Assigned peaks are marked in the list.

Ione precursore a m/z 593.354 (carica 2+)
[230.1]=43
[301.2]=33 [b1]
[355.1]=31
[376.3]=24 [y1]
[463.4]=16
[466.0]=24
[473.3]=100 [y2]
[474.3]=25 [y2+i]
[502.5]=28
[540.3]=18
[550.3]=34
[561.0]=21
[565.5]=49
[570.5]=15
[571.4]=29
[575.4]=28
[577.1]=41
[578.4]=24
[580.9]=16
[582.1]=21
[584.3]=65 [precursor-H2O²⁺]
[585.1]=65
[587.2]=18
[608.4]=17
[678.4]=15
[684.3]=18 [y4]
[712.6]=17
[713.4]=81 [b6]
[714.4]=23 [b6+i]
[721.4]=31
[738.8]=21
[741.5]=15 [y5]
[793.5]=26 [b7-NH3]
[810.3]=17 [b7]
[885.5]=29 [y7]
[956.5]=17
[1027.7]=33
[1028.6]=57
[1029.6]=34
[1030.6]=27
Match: (tmt)-ASGGPNPK(tmt), secure
Molecular formula: C46[13C]8H90N12[15N]2O15 | Theoretical neutral mass: 1184.6919 Da | Cleavages seen: 5 of 7 | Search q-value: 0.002 | Precursor neutral mass: 1184.693 Da | Order not fixed by the main ion series: S2-G3, P5-N6

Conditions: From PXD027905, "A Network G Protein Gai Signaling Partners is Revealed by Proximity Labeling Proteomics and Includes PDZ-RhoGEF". Sample organism: Homo sapiens. Cleaved with trypsin. Instrument: Orbitrap Fusion (fragmentation by CID). Fragment masses are of low resolution, good to about 0.5 m/z.